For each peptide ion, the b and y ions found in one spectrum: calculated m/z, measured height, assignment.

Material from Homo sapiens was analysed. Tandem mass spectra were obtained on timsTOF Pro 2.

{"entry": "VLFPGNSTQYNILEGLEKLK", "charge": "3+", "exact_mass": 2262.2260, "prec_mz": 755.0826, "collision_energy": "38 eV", "mz": [213.160, 360.228, 388.292, 521.829, 687.440, 774.935, 816.483, 903.983, 929.567, 944.484, 952.510, 1026.044, 1042.651, 1156.694], "i": [23, 36, 50, 100, 47, 52, 24, 55, 45, 50, 69, 57, 31, 45], "label": ["b2", "b3", "y3", "y9^2", "y6", "y13^2", "y7", "y16^2", "y8", "b9", "y17^2", "y18^2", "y9", "y10"]}

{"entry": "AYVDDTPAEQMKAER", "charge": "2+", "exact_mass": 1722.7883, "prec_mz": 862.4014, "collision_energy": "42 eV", "mz": [334.176, 375.199, 503.294, 564.230, 634.334, 665.278, 762.393, 891.435, 962.472, 1059.525, 1160.573, 1275.600, 1349.604, 1390.627, 1489.695], "i": [62, 41, 61, 29, 57, 59, 22, 49, 76, 100, 18, 68, 18, 36, 44], "label": ["b3", "y3", "y4", "b5", "y5", "b6", "y6", "y7", "y8", "y9", "y10", "y11", "b12", "y12", "y13"]}

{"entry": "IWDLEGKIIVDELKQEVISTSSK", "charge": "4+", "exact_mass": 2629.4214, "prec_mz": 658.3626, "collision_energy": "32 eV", "mz": [300.171, 415.198, 528.282, 622.341, 721.409, 732.383, 842.441, 850.452, 978.510], "i": [69, 62, 44, 58, 100, 63, 60, 26, 62], "label": ["b2", "b3", "b4", "y6", "y7", "y13^2", "b7", "y8", "y9"]}

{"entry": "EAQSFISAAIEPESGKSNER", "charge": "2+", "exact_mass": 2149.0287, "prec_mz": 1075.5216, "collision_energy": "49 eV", "mz": [834.399, 905.436, 1003.480, 1245.607, 1316.644, 1387.681, 1474.713], "i": [100, 38, 12, 26, 35, 40, 21], "label": ["b8", "b9", "y9", "y11", "y12", "y13", "y14"]}